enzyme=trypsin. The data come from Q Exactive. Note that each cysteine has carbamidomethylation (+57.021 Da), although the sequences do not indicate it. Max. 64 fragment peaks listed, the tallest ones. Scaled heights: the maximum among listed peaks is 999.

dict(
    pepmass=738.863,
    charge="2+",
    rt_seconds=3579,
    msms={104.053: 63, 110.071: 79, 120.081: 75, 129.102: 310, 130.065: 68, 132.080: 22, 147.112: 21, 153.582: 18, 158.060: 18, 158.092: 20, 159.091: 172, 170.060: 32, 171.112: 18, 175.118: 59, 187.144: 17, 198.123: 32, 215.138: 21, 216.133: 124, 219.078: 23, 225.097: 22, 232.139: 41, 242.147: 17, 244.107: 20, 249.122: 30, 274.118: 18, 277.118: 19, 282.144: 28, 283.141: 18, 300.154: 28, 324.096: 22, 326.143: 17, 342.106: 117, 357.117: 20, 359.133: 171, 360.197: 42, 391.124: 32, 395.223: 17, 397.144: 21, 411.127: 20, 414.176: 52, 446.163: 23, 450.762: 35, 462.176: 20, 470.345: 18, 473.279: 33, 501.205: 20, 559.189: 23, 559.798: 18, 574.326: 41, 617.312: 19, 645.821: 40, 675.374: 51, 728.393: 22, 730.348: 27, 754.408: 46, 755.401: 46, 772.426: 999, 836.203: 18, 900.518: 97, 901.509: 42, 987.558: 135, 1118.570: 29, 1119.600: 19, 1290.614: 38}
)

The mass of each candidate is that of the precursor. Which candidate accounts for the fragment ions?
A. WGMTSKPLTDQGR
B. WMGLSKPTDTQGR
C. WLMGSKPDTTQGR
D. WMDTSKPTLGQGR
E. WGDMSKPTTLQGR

The answer is WGDMSKPTTLQGR, option E.

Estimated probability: 0.99
Assignments:
| m/z | ion |
|---|---|
| 175.12 | y1 |
| 232.14 | y2 |
| 360.20 | y3 |
| 473.28 | y4 |
| 574.33 | y5 |
| 675.37 | y6 |
| 772.43 | y7 |
| 900.52 | y8 |
| 450.76 | y8^2+ |
| 987.56 | y9 |
| 559.80 | y10^2+ |
| 617.31 | y11^2+ |
| 645.82 | y12^2+ |
| 244.11 | b2 |
| 359.13 | b3 |
| 158.09 | y1-NH3 |
| 754.41 | y7-H2O |
| 755.40 | y7-NH3 |
| 559.19 | b5-H2O |
| 730.35 | precursor-NH3^2+ |
| 187.14 | internal TL-CO |
| 198.12 | internal SK-H2O |
| 215.14 | internal TL |
| 216.13 | internal SK |
| 219.08 | internal MS |
| 242.15 | internal LQ |
| 282.14 | internal PTT-H2O |
| 300.15 | internal PTT |
| 391.12 | internal GDMS |
| 104.05 | M immonium |
| 159.09 | W immonium |